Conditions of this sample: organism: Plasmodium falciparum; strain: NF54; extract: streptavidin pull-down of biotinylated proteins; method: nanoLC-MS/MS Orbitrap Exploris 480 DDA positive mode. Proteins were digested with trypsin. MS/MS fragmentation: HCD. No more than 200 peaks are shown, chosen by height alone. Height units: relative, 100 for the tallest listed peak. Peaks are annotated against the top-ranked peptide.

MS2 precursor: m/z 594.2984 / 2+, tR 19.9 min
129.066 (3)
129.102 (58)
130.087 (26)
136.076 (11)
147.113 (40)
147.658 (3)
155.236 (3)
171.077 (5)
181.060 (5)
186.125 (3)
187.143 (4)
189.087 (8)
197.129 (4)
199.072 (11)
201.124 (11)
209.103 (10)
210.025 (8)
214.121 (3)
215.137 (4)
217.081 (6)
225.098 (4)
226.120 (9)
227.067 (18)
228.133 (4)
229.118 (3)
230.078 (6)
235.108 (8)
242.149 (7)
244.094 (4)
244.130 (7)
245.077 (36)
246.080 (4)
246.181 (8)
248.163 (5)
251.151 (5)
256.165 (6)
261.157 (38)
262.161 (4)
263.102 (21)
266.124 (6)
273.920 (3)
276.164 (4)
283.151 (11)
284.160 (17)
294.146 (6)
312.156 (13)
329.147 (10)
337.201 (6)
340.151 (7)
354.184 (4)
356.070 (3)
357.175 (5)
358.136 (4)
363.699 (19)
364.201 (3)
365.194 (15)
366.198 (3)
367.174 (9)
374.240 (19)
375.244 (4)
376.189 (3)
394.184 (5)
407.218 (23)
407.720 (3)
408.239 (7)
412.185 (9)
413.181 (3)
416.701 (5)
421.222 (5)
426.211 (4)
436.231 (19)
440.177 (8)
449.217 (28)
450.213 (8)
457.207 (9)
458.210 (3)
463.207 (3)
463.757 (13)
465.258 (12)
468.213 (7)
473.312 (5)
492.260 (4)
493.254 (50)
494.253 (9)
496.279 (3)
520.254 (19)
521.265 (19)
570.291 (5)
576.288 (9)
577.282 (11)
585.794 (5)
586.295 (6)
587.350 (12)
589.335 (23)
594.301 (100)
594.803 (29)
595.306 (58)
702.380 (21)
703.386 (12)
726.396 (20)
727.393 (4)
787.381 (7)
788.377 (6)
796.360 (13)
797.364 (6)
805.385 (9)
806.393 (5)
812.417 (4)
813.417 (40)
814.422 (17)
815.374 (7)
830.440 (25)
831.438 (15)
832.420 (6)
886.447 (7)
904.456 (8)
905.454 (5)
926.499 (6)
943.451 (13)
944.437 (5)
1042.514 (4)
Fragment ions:
- y1, 147.113
- y2, 261.157
- y3, 374.240
- y4, 473.312
- y5, 587.350
- y6, 702.380
- y7, 830.440
- b2, 245.077
- y1-H2O, 129.102
- y1-NH3, 130.087
- y2-NH3, 244.130
- y7-NH3, 813.417
- y8-NH3, 926.499
- y8-NH3++, 463.757
- y9-NH3++, 521.265
- b2-H2O, 227.067
- b3-H2O, 340.151
- b4-H2O, 468.213
- a2, 217.081
- parent++, 594.301
- DNV internal, 329.147
- DIQ internal, 357.175
- QDN internal, 358.136
- QDNV internal, 457.207
- b2 M+1, 246.080
- y2 M+1, 262.161
- y3 M+1, 375.244
- QDNV internal M+1, 458.210
- parent++ M+1, 594.803
- y6 M+1, 703.386
- y7-NH3 M+1, 814.422
- y7 M+1, 831.438
Assignment: EDIQDNVINK [firm, 99%]
Molecular formula: C49H82N14O20
Theoretical neutral mass: 1186.5830 Da
Backbone bonds with an ion: 8 of 9
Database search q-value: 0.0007
Order taken from the database: E1-D2